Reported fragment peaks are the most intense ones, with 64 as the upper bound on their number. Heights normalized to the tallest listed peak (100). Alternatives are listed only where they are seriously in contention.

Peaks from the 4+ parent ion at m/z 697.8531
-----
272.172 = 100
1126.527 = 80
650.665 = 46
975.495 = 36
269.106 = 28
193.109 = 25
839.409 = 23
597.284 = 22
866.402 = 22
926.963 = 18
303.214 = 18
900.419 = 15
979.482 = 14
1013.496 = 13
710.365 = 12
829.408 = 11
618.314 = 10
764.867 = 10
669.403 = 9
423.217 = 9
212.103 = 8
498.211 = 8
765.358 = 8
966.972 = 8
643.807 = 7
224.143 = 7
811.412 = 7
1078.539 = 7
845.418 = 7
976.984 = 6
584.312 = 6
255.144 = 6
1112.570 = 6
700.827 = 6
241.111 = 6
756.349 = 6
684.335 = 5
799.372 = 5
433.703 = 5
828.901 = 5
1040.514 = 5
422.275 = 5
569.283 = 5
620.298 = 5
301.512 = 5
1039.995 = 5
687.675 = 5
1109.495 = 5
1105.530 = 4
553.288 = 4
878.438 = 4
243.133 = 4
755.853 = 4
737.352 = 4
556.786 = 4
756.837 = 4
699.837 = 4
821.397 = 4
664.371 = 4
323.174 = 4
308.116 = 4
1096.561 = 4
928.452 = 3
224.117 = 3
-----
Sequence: HMGTAVLEPPVKQNPTQDAEREQGR (99%)
Modifications: none | Mass error: +4.0 ppm | Residues whose order the peaks leave open: H1-M2, G3-A5, P15-D18, A19-E20, R21-R25
Fragment ions:
  650.67 y17 3+
  975.50 y17 2+
  269.11 b2
  839.41 b8
  597.28 b6
  926.96 y16 2+
  710.37 b7
  618.31 y16 3+
  764.87 y13 2+
  423.22 y7 2+
  498.21 b5
  966.97 y17-NH3 2+
  643.81 y11 2+
  811.41 a8
  845.42 y7
  700.83 y12 2+
  241.11 a2
  756.35 y13-NH3 2+
  828.90 y14 2+
  422.28 int(PPVK)
  569.28 a6
  1040.00 y18 2+
  878.44 y15 2+
  755.85 y13-H2O 2+
  821.40 b8-H2O
  323.17 y5 2+
  308.12 b3-H2O
  1096.56 y19 2+

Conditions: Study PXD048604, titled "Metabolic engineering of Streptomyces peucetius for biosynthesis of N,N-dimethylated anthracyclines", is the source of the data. Sample origin: Streptomyces peucetius subsp. caesius. Proteolytic enzyme: trypsin. Setup: Q Exactive HF, HCD.